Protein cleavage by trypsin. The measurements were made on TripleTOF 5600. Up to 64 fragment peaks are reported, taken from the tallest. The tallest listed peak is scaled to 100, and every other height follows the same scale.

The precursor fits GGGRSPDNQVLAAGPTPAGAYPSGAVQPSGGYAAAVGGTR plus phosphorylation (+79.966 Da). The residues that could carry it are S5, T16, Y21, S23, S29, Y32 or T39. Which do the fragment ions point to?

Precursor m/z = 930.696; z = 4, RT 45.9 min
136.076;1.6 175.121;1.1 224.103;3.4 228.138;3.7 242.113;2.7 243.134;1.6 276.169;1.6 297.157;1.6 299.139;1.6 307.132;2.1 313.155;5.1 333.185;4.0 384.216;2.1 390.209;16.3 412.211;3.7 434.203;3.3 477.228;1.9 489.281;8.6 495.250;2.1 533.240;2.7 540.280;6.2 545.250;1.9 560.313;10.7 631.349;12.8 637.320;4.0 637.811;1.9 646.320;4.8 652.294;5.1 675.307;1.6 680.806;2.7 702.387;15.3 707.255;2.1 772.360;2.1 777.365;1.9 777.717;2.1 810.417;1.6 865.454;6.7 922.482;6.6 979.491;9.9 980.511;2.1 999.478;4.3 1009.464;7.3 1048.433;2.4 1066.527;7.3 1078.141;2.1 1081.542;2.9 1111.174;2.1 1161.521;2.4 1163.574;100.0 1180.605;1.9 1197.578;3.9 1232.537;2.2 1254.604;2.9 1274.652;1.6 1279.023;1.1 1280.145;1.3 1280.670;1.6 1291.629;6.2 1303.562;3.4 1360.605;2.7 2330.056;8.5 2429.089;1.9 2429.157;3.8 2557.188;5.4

With the modification at S5, the peptide reads GGGRS(ph)PDNQVLAAGPTPAGAYPSGAVQPSGGYAAAVGGTR. The site that agrees with b13++ at 652.294, b14++ at 680.806 and b13 at 1303.562 is S5 and not T16. With the modification on S5 there is a fit to b13++ at 652.294, b14++ at 680.806 and b13 at 1303.562; with it on Y21 there is not. Agreement with b13++ at 652.294, b21++ at 1009.464 and b13 at 1303.562 is found for S5 but not for S23.

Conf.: 99%
Ion assignments: y13 at 1163.574, y4 at 390.209, y8 at 702.387, y7 at 631.349, y6 at 560.313, y11 at 979.491, y5 at 489.281, b25 at 2330.056, y12 at 1066.527, b21++ at 1009.464, y9 at 865.454, y10 at 922.482, y14 at 1291.629, int PSGAVQ at 540.280, b27 at 2557.188, b13++ at 652.294, y14++ at 646.320, y14-H2O++ at 637.320, y3 at 333.185, b26 at 2429.157, b13 at 1303.562, int PSG-H2O at 224.103, y24++ at 1081.542, int PSGGYA at 533.240, b14++ at 680.806, int PSG at 242.113, b14 at 1360.605, b10 at 1048.433, b11 at 1161.521, b12 at 1232.537, b7 at 707.255, y14-NH3++ at 637.811, y26++ at 1180.605, imm. Y at 136.076, y2 at 276.169, int AAGP at 297.157, y29++ at 1280.145, y1 at 175.121